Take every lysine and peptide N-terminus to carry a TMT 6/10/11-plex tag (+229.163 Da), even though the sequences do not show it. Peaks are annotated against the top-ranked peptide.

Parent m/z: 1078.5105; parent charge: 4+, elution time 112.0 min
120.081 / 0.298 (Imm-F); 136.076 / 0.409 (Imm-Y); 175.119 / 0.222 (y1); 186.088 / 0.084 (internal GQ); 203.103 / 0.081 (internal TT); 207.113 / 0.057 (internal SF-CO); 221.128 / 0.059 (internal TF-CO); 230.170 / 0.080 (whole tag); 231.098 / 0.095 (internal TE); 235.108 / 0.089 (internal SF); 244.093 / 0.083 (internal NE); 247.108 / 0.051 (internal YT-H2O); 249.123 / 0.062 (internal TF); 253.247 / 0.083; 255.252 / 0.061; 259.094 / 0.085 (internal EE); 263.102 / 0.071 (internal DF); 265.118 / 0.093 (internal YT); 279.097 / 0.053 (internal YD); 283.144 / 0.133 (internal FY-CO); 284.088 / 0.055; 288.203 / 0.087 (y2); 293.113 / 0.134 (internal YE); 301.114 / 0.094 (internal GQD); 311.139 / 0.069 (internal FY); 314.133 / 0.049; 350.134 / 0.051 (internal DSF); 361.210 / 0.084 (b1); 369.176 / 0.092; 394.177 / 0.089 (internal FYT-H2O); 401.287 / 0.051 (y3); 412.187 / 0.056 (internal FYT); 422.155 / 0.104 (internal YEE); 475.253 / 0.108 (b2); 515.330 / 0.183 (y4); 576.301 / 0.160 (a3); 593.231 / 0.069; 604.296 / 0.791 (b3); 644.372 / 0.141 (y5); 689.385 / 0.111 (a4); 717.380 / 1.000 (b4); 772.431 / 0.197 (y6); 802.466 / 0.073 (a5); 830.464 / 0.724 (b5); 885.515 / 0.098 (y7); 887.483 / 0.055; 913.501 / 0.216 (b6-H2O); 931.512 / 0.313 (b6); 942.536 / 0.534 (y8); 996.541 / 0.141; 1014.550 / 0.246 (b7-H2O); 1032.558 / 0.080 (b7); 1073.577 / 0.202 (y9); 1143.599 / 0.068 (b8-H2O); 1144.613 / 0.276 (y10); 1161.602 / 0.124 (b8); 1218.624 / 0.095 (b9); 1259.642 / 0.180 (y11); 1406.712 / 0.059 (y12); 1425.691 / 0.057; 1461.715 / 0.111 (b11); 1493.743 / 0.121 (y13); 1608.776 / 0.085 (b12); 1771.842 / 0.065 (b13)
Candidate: MNELLTTEGQDFYTFYEEVYDSFDAMGLQENLLR
Estimated probability: 0.99
PTMs: only the fixed ones
Chemical formula: C190[13C]4H285N42[15N]O64S2
Monoisotopic mass: 4309.9914 Da
Cleavages seen: 25 of 33
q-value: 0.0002
Source protein: RNA helicase (KIW84_013648, Q8H1A5)
Location: 20-53
Taxon: Pisum sativum
Order not shown by the fragments: Q10-D11, T14-D21

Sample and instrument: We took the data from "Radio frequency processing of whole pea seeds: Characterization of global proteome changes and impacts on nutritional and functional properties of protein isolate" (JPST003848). Source organism: Lathyrus oleraceus subsp. oleraceus. Sample conditions: material: seed protein isolate. Proteins were subjected to digestion with trypsin. MS instrument: Q Exactive.